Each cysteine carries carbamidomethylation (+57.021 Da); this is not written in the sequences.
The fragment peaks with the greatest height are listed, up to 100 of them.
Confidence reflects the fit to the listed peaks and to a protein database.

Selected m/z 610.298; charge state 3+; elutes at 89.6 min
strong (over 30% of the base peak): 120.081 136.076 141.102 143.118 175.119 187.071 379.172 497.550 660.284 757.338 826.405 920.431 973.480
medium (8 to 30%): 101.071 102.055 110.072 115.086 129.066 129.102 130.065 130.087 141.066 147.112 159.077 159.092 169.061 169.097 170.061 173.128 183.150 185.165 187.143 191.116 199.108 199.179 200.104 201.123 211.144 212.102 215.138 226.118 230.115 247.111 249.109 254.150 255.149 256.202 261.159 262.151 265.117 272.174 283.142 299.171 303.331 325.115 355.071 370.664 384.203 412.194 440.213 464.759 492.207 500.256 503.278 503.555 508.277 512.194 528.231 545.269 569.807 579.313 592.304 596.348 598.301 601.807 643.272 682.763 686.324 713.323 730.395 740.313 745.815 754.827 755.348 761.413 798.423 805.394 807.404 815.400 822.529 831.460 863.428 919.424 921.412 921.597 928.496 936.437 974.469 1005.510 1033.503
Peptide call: FVDHVDIFVPCGGRPN
Match confidence: confident, 99%
Not ruled out: none close
PTMs: only the fixed ones; Theoretical neutral mass: 1827.8726 Da; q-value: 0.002; Observed mass: 1827.872 Da; Specificity: one end was not made by the enzyme; Stretches of unproven order: F1-V5, G12-R14, P15-N16
Assigned peaks:
120.08 imm F
757.34 y7
379.17 y7²⁺
826.41 b7
973.48 b8
660.28 y6
713.32 b6
500.26 y5
740.31 y7-NH3
110.07 imm H
230.12 y2
212.10 y2-H2O
370.66 y7-NH3²⁺
598.30 b5
528.23 PCGGR internal

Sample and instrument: Proteins were subjected to digestion with trypsin. Fragmentation method: HCD.